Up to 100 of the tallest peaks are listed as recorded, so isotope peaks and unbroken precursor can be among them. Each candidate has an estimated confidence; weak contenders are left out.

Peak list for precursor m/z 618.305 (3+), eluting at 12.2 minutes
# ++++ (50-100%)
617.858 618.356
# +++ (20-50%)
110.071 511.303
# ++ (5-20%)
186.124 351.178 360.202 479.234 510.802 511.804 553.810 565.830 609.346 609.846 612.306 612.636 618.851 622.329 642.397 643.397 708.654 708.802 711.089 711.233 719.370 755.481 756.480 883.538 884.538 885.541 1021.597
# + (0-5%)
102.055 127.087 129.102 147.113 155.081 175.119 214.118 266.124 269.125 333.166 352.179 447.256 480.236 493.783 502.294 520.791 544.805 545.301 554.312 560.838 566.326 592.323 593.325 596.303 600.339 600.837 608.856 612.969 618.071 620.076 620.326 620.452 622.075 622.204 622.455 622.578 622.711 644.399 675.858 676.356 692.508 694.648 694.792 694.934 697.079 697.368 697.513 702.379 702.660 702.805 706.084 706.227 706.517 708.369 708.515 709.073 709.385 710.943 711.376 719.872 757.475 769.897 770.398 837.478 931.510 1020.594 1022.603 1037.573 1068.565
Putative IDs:
1) QGETSNAQAEKITYNAK - very likely
Elemental formula: C77H125N23O30
Source protein: Organic solvent tolerance-like N-terminal domain-containing protein (Amuc_0678, B2UPY0)
Protein positions: 238-254
Species: Akkermansia muciniphila
Order taken from the database: Q1-E3, N6-Q8, A9-E10, T13-A16
Matched peaks: 147.11: y1, 596.30: y5, 709.39: y6, 837.48: y7, 1037.57: y9, 675.86: y12²⁺, 719.37: y13²⁺, 769.90: y14²⁺, 129.10: y1-H2O, 612.31: parent-H2O³⁺, 102.06: E immonium, 612.64: parent-H2O³⁺ iso1, 612.97: parent-H2O³⁺ iso2, 676.36: y12²⁺ iso1, 719.87: y13²⁺ iso1, 770.40: y14²⁺ iso1
Likely interfering peptide: NVHQIPRLEK, 2+, precursor 617.36. Ions: 214.12: b2, 351.18: b3, 479.23: b4, 592.32: b5, 642.40: y5, 755.48: y6, 883.54: y7, 1020.59: y8

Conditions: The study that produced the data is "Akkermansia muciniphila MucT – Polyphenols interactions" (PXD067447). The origin of the sample is Akkermansia muciniphila ATCC BAA-835. Enzyme used for proteolysis: trypsin. These are HCD spectra acquired on Orbitrap Exploris 480.